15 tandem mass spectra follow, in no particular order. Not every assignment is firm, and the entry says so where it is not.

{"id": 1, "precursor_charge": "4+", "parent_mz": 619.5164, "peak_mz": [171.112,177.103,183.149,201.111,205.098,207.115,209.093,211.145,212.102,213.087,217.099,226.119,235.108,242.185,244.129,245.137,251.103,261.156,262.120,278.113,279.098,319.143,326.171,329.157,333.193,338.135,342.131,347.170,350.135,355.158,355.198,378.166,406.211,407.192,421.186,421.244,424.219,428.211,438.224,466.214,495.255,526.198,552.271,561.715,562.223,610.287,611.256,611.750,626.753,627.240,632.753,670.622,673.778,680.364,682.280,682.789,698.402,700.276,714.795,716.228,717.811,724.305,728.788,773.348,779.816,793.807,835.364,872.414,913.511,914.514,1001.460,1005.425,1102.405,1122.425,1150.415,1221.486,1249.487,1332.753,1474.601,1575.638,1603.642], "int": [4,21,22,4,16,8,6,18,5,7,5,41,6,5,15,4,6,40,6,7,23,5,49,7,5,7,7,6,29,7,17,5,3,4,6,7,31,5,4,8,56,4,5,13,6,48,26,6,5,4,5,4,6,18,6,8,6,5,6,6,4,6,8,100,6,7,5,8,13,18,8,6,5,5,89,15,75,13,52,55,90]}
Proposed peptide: FGFNPDESFAVPQEVYDAYNK with a calcium ion in place of two protons (+37.947 Da); the site is not settled
Match probability: 0.90
Ions assigned: 171.112 (int. AV), 177.103 (a2), 205.098 (b2), 207.115 (int. SF-CO), 212.102 (int. NP), 217.099 (int. SF-H2O), 226.119 (int. PQ), 235.108 (int. SF), 244.129 (y2-NH3), 251.103 (int. YD-CO), 261.156 (y2), 262.120 (int. FN), 278.113 (int. YN), 279.098 (int. YD), 319.143 (int. GFN), 350.135 (int. YDA), 378.166 (y6-H2O^2), 406.211 (y3-H2O), 407.192 (y3-NH3), 424.219 (y3), 466.214 (b4), 495.255 (y4), 610.287 (y5), 716.228 (b6), 773.348 (y6), 872.414 (y7), 1001.460 (y8), 1005.425 (y17^2), 1122.425 (a10), 1150.415 (b10), 1221.486 (a11), 1249.487 (b11), 1474.601 (b13), 1575.638 (a14), 1603.642 (b14)

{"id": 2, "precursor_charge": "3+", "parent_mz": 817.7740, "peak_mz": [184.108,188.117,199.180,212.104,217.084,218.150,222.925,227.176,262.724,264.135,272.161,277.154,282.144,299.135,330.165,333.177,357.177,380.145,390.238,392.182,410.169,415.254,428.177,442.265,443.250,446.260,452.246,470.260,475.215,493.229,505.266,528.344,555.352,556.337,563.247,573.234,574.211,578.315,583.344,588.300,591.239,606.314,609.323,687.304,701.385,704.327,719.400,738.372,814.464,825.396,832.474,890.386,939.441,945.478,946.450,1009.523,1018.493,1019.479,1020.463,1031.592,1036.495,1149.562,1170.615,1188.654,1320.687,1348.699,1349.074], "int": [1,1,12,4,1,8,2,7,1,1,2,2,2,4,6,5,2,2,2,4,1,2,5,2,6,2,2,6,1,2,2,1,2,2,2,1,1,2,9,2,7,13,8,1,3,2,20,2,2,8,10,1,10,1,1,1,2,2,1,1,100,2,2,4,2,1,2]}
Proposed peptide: IITDLYLPTTGLIPNSEYIDAK with an M+1 precursor
Match probability: 0.99
Bonds covered: 15 of 21
Ions assigned: 184.108 (int. PN-CO), 199.180 (a2), 212.104 (int. PN), 217.084 (int. TD), 218.150 (y2), 227.176 (b2), 272.161 (int. TGL), 277.154 (int. LY), 299.135 (int. PNS), 330.165 (int. ITD), 333.177 (y3), 357.177 (int. PTTG), 380.145 (int. SEY), 390.238 (int. LYL), 392.182 (int. DLY), 415.254 (a4), 428.177 (int. PNSE), 443.250 (b4), 446.260 (y4), 470.260 (int. PTTGL), 493.229 (int. TDLY), 505.266 (int. DLYL), 556.337 (b5), 583.344 (int. PTTGLI), 591.239 (int. PNSEY), 609.323 (y5), 701.385 (b6-H2O), 704.327 (int. PNSEYI), 719.400 (b6), 738.372 (y6), 814.464 (b7-H2O), 825.396 (y7), 832.474 (b7), 939.441 (y8), 1018.493 (y9-H2O), 1019.479 (y9-NH3), 1036.495 (y9), 1149.562 (y10), 1188.654 (b11)

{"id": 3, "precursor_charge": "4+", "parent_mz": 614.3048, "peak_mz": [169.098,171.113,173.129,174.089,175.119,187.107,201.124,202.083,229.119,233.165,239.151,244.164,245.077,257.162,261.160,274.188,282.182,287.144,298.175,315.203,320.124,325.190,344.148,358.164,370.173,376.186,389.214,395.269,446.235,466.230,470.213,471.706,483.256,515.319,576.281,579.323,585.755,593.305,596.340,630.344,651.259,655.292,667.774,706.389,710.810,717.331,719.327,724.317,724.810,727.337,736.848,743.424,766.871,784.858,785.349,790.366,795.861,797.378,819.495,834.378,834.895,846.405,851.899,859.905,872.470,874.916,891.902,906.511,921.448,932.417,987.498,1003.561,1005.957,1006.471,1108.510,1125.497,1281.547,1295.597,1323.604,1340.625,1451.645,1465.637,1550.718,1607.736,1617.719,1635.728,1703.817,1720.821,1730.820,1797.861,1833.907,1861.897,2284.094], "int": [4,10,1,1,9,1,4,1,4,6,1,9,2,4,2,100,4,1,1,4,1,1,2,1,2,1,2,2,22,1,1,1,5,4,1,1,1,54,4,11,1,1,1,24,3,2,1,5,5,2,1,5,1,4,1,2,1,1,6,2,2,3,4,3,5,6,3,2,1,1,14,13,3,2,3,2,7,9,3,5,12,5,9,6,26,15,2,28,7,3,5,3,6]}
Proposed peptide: AVLDDVPNFTNVQPSLLFGDVR, carrying a calcium ion in place of two protons (+37.947 Da) at an undetermined site
Match probability: 0.90
Ions assigned: 171.113 (b2), 173.129 (int. SL-CO), 175.119 (y1), 201.124 (int. SL), 233.165 (int. LF-CO), 257.162 (y2-NH3), 261.160 (int. LF), 274.188 (y2), 298.175 (int. PSL), 320.124 (int. FGD), 325.190 (int. VQP), 389.214 (y3), 446.235 (y4), 576.281 (y5-NH3), 593.305 (y5), 651.259 (b6), 706.389 (y6), 906.511 (y8), 1003.561 (y9), 1295.597 (a12), 1323.604 (b12), 1451.645 (b13), 1607.736 (a15), 1617.719 (b15-H2O), 1635.728 (b15), 1730.820 (b16-H2O), 1833.907 (a17), 1861.897 (b17), 2284.094 (y20)

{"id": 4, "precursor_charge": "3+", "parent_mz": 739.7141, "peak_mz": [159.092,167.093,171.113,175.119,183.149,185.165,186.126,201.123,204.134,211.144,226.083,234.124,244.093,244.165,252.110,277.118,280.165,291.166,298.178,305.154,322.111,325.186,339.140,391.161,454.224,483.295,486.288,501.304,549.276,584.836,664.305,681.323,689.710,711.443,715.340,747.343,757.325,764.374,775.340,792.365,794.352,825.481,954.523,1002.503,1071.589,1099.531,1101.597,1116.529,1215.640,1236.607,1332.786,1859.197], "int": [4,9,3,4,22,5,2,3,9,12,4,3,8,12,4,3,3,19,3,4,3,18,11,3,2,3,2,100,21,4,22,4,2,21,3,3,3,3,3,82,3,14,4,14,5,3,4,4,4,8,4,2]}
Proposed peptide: (+57.02)-HGSPLDQPLNFENPIPLSGK
Match probability: 0.55
Runners-up: H(+57.02)GSPLDQPLNFENPIPLSGK [0.15]
Ions assigned, taking the likeliest candidate: 167.093 (a1), 183.149 (int. PL-CO), 201.123 (int. LS), 204.134 (y2), 211.144 (int. PL), 244.093 (int. DQ), 252.110 (b2), 277.118 (int. FE), 280.165 (int. SPL-H2O), 291.166 (y3), 298.178 (int. SPL), 325.186 (int. PLN), 339.140 (b3), 391.161 (int. NFE), 483.295 (y5-H2O), 501.304 (y5), 549.276 (b5), 664.305 (b6), 711.443 (y7), 715.340 (int. PLNFEN), 775.340 (b7-NH3), 792.365 (b7), 825.481 (y8), 954.523 (y9), 1002.503 (b9), 1099.531 (b10-NH3), 1101.597 (y10), 1116.529 (b10), 1215.640 (y11)

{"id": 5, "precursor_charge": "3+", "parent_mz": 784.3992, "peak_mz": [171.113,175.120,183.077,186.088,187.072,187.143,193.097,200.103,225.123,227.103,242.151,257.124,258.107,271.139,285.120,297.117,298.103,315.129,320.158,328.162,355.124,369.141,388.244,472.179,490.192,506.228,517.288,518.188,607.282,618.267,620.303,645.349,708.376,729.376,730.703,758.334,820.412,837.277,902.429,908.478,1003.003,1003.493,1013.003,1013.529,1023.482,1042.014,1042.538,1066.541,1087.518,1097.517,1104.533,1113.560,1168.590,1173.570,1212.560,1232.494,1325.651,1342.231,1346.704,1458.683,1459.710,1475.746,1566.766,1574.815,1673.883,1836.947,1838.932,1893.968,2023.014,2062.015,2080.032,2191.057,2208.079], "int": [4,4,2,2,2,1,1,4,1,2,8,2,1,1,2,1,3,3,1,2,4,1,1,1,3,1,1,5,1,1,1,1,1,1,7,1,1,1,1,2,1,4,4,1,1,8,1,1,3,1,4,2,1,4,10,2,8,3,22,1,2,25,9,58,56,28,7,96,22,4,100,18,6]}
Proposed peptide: AAQGEGYVVEGVSALTATEEGRR with an M+1 precursor
Match probability: 0.90
Bonds covered: 13 of 22
Ions assigned: 175.120 (y1), 186.088 (int. QG), 187.072 (int. GE), 200.103 (int. AQ), 257.124 (int. AQG), 271.139 (b3), 297.117 (int. QGE-H2O), 315.129 (int. QGE), 320.158 (int. GYV), 328.162 (b4), 388.244 (y3), 517.288 (y4), 645.349 (y12^2), 902.429 (y8-NH3), 1003.003 (y19-H2O^2), 1003.493 (y19-NH3^2), 1346.704 (y13), 1475.746 (y14), 1574.815 (y15), 1673.883 (y16), 1836.947 (y17), 1893.968 (y18), 2023.014 (y19), 2062.015 (y20-H2O), 2080.032 (y20), 2191.057 (y21-NH3), 2208.079 (y21)

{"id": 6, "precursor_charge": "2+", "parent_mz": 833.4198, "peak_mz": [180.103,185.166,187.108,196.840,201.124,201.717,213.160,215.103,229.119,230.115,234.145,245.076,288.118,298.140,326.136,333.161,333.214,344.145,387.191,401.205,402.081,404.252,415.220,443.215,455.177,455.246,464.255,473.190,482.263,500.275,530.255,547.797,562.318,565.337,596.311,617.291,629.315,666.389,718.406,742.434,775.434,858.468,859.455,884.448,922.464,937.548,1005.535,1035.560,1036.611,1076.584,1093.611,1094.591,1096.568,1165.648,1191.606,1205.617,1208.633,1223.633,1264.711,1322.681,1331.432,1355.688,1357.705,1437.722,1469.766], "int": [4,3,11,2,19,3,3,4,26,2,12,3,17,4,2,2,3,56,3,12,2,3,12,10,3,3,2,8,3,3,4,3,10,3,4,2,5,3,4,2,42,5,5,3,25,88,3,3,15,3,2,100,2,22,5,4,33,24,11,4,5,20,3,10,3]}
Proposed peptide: VEDVEPIW(+31.99)TSLFAK
Match probability: 0.90
Bonds covered: 7 of 13
Ions assigned: 201.124 (a2), 229.119 (b2), 326.136 (b3-H2O), 344.145 (b3), 415.220 (a4), 443.215 (b4), 473.190 (int. EDVE), 547.797 (y9^2), 565.337 (y5), 617.291 (int. PIW(+31.99)TS), 666.389 (y6), 884.448 (y7), 1076.584 (y9-H2O), 1094.591 (y9), 1205.617 (y10-H2O), 1223.633 (y10), 1437.722 (y12)

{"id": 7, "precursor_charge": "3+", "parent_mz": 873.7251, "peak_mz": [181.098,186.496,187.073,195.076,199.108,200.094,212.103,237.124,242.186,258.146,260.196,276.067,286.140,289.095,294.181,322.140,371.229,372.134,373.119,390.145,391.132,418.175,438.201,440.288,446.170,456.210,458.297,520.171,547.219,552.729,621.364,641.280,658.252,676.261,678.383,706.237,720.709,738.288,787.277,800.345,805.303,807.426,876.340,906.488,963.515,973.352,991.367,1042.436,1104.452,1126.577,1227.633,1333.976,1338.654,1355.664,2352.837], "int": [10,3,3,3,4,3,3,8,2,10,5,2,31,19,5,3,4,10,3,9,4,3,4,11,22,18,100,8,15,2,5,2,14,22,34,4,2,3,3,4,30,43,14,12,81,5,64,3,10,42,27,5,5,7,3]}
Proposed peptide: (+57.02)-IDC(+57.02)TEEADLC(+57.02)QTYGVEGYPTLK
Match probability: 0.75
Ions assigned: 181.098 (int. PT-H2O), 187.073 (int. AD), 199.108 (int. PT), 242.186 (y2-H2O), 258.146 (a2), 260.196 (y2), 276.067 (int. DC(+57.02)), 286.140 (b2), 289.095 (int. C(+57.02)Q), 322.140 (int. TYG), 372.134 (int. C(+57.02)QT-H2O), 390.145 (int. C(+57.02)QT), 418.175 (a3), 440.288 (y4-H2O), 446.170 (b3), 458.297 (y4), 520.171 (int. C(+57.02)TEE), 547.219 (b4), 621.364 (y5), 658.252 (b5-H2O), 676.261 (b5), 678.383 (y6), 805.303 (b6), 807.426 (y7), 876.340 (b7), 906.488 (y8), 963.515 (y9), 973.352 (b8-H2O), 991.367 (b8), 1104.452 (b9), 1126.577 (y10), 1227.633 (y11), 1338.654 (y12-NH3)

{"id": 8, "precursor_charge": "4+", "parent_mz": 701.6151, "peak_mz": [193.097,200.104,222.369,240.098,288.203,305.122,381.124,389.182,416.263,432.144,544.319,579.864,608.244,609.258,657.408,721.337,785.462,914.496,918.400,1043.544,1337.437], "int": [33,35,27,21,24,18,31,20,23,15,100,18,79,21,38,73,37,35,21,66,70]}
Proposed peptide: (+57.02)-YC(+57.02)VQLSQIQAQISALEEQLQQIR
Match probability: 0.40
Ions assigned: 193.097 (a1), 200.104 (int. QA), 288.203 (y2), 381.124 (b2), 416.263 (y3), 544.319 (y4), 608.244 (b4), 657.408 (y5), 721.337 (b5), 785.462 (y6), 914.496 (y7), 918.400 (b7-H2O), 1043.544 (y8)

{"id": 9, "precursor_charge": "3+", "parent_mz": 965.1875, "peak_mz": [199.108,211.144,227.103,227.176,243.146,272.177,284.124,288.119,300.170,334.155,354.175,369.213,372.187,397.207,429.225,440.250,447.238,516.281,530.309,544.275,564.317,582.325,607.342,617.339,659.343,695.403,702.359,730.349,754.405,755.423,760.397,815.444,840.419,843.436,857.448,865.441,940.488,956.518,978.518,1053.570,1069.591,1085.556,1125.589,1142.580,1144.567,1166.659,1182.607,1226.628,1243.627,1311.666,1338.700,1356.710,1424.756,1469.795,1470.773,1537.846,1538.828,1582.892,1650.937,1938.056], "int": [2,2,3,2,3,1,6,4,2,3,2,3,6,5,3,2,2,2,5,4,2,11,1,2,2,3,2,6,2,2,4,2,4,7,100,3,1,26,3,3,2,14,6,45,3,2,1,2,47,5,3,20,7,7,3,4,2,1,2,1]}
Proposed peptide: GGKEPLPEGLFWLLLTGEVPTEQQVR
Match probability: 0.99
Bonds covered: 17 of 25
Ions assigned: 199.108 (int. PT), 211.144 (int. PL), 227.103 (int. EP), 227.176 (int. LL), 243.146 (b3), 272.177 (int. WL-CO), 284.124 (int. PEG), 288.119 (int. TGE), 300.170 (int. WL), 334.155 (int. FW), 354.175 (b4-H2O), 372.187 (b4), 397.207 (int. LPEG), 429.225 (y7^2), 447.238 (int. LFW), 530.309 (y4), 544.275 (int. PEGLF), 564.317 (b6-H2O), 582.325 (b6), 607.342 (int. PLPEGL), 659.343 (y5), 760.397 (y6), 840.419 (y7-NH3), 857.448 (y7), 865.441 (b9), 956.518 (y8), 978.518 (b10), 1085.556 (y9), 1125.589 (b11), 1142.580 (y10), 1182.607 (b22^2), 1243.627 (y11), 1311.666 (b12), 1338.700 (y12-H2O), 1356.710 (y12), 1424.756 (b13), 1469.795 (y13), 1537.846 (b14), 1582.892 (y14), 1650.937 (b15), 1938.056 (b18)

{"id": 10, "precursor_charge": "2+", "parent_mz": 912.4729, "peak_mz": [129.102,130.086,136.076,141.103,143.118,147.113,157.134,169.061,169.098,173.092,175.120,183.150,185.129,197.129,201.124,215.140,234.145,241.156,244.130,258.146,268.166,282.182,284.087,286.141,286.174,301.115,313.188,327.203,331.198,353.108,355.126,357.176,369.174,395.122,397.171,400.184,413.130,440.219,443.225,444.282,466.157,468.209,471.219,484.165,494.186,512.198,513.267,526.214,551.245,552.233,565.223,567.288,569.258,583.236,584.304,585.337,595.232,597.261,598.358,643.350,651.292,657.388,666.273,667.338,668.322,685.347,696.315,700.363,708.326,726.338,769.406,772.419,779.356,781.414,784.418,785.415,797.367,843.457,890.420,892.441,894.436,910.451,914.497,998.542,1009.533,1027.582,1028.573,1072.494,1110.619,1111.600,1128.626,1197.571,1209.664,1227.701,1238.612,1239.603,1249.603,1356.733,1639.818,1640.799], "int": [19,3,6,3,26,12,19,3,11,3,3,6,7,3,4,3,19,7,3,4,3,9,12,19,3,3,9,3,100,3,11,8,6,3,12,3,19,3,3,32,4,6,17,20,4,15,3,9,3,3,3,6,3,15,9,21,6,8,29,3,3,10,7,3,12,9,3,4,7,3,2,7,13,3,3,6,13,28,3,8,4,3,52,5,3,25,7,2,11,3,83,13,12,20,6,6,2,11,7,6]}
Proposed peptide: AIN(-17.03)GEEVTLAADNVLPSK
Match probability: 0.70
Ions assigned: 129.102 (y1-H2O), 130.086 (y1-NH3), 147.113 (y1), 157.134 (a2), 185.129 (b2), 197.129 (int. TL-H2O), 201.124 (int. VT), 215.140 (int. TL), 234.145 (y2), 268.166 (int. TLA-H2O), 284.087 (int. N(-17.03)GE), 286.174 (int. TLA), 301.115 (int. ADN), 313.188 (y3-H2O), 327.203 (int. NVL), 331.198 (y3), 397.171 (int. IN(-17.03)GE), 400.184 (int. ADNV), 413.130 (int. N(-17.03)GEE), 444.282 (y4), 468.209 (b5), 657.388 (y6), 668.322 (a7), 696.315 (b7), 772.419 (y7), 779.356 (b8-H2O), 797.367 (b8), 843.457 (y8), 892.441 (b9-H2O), 910.451 (b9), 914.497 (y9), 1027.582 (y10), 1110.619 (y11-H2O), 1111.600 (y11-NH3), 1128.626 (y11), 1227.701 (y12), 1356.733 (y13), 1639.818 (y16)

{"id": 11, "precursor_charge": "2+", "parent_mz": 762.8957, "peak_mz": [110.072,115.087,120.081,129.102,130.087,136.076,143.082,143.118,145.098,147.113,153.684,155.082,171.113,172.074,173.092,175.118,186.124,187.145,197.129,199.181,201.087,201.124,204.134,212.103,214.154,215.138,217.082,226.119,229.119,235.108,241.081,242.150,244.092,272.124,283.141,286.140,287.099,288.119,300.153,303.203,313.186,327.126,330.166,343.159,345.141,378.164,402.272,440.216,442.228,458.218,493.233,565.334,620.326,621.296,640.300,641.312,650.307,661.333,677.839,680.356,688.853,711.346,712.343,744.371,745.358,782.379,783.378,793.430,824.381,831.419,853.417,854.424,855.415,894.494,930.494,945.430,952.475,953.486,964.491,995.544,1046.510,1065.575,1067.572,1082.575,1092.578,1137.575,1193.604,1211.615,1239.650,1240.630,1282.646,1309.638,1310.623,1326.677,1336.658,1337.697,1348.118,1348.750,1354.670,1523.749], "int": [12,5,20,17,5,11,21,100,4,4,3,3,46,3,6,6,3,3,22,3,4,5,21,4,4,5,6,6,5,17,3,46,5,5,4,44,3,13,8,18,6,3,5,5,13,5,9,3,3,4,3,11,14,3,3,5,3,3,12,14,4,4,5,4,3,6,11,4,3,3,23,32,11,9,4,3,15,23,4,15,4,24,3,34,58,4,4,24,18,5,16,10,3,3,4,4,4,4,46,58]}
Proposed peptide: AAVAESTTIDYVVGK with an M+1 precursor
Match probability: 0.90
Bonds covered: 12 of 14
Ions assigned: 115.087 (a2), 129.102 (y1-H2O), 130.087 (y1-NH3), 136.076 (Imm-Y), 143.082 (b2), 147.113 (y1), 186.124 (y2-H2O), 204.134 (y2), 214.154 (a3), 242.150 (b3), 288.119 (int. AES), 300.153 (int. VAE), 303.203 (y3), 313.186 (b4), 330.166 (int. TID), 378.164 (int. DYV), 402.272 (y4), 442.228 (b5), 493.233 (int. TIDY), 565.334 (y5), 680.356 (y6), 894.494 (y8), 995.544 (y9), 1082.575 (y10), 1193.604 (y11-H2O), 1211.615 (y11), 1282.646 (y12)

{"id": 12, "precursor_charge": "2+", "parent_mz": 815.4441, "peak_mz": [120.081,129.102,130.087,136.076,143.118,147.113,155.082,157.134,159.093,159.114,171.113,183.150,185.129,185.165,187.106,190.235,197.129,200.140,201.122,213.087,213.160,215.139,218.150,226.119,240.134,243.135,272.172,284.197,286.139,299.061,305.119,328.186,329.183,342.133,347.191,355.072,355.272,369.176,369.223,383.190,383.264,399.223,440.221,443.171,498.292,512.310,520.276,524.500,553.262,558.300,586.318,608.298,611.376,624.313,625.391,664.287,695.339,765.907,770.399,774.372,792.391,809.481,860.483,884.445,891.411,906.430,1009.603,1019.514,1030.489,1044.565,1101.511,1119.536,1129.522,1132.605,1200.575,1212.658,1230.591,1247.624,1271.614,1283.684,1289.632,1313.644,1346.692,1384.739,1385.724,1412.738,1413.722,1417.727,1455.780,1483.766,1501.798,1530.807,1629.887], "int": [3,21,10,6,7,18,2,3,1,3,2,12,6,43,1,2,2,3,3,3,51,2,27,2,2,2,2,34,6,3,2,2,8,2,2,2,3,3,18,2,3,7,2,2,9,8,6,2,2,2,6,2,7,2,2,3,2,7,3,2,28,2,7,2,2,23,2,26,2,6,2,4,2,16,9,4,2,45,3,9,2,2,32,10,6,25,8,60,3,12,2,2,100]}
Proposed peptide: unassigned

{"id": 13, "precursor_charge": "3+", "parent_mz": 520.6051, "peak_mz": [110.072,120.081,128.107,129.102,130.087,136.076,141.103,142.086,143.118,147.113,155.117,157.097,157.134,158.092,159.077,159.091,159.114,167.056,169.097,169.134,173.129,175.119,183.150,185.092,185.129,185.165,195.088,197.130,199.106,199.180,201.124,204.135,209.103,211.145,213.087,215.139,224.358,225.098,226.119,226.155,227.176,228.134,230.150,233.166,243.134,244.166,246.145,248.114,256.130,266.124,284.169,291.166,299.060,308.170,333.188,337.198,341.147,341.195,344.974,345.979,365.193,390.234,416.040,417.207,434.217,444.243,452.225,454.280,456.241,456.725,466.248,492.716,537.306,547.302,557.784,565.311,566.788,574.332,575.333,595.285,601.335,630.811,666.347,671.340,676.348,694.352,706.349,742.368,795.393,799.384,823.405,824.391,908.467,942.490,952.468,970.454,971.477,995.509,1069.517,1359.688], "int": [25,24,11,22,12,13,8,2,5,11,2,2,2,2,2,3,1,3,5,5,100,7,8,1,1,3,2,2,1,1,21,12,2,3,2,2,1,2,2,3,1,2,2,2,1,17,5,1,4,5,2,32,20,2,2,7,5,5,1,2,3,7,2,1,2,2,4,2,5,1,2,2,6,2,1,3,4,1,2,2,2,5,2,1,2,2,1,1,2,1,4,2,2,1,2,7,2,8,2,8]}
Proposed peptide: unknown

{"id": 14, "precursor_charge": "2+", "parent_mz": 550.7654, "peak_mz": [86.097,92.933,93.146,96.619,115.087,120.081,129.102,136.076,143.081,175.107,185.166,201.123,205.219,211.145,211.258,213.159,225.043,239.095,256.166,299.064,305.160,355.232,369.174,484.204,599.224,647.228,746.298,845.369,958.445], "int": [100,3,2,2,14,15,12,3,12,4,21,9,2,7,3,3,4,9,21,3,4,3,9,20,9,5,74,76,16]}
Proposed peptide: AAIVFDDATGV, carrying a sodium ion in place of a proton (+21.982 Da) at an undetermined site
Match probability: 0.90
Ions assigned: 86.097 (Imm-L/I), 115.087 (a2), 120.081 (Imm-F), 143.081 (b2), 175.107 (y2), 185.166 (int. IV-CO), 213.159 (int. IV), 256.166 (b3), 355.232 (b4), 484.204 (y5), 599.224 (y6), 746.298 (y7), 845.369 (y8), 958.445 (y9)

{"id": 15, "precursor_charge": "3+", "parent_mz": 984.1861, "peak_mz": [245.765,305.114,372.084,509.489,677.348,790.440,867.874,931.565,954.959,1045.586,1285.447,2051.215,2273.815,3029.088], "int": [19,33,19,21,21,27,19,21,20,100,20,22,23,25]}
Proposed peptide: ATLDANPNLDPAAIEEVAVGVVLSELGGSK with an M+1 precursor
Match probability: 0.55
Ions assigned: 677.348 (y7), 790.440 (y8), 1045.586 (y11)

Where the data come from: Organism(s): Verticillium dahliae JR2. Proteins were digested with trypsin. Instrument for these spectra: Q Exactive HF. Fragment m/z values are singly charged equivalents where a charge could be assigned, and as recorded otherwise.